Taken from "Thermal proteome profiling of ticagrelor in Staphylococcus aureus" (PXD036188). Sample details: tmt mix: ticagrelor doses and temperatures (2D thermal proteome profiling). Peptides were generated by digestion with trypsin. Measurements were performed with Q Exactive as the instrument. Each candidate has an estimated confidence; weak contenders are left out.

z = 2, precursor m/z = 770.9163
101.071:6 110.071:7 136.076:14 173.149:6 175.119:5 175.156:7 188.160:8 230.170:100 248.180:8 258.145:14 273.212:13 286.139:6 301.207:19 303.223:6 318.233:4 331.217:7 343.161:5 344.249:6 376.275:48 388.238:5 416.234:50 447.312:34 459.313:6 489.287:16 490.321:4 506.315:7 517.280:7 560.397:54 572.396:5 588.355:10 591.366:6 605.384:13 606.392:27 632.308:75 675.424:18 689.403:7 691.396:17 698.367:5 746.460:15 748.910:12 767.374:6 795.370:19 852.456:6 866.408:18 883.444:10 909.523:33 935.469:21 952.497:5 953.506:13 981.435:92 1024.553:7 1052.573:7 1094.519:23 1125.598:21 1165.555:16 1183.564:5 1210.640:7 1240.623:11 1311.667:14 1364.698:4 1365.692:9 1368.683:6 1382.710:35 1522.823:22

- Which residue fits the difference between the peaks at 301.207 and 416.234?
  The gap equals 115.027 and corresponds to aspartate (D), which has a residue mass of 115.027.

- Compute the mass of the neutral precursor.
  Neutral mass = 2 × (m/z − 1.00728) = 1539.818 Da.

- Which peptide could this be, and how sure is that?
  [TMT6plex]-ADTDYADIAK[TMT6plex]
Match confidence: firm, 99%

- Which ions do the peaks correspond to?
  136.08 [imm(Y)] | 230.17 [cleaved tag] | 273.21 [a_1] | 301.21 [b_1] | 376.28 [y_1] | 388.24 [a_2] | 416.23 [b_2] | 447.31 [y_2] | 489.29 [a_3] | 517.28 [b_3] | 560.40 [y_3] | 632.31 [b_4] | 675.42 [y_4] | 746.46 [y_5] | 767.37 [a_5] | 795.37 [b_5] | 866.41 [b_6] | 909.52 [y_6] | 981.44 [b_7] | 1024.55 [y_7] | 1094.52 [b_8] | 1125.60 [y_8] | 1165.56 [b_9] | 1240.62 [y_9]

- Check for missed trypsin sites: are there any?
  None present.

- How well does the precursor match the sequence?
  Expected m/z 770.9166; deviation -0.4 ppm.

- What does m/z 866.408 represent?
  The peak at m/z 866.408 is assigned to b_6, which represents the first 6 residues (ADTDYA), charge 1+.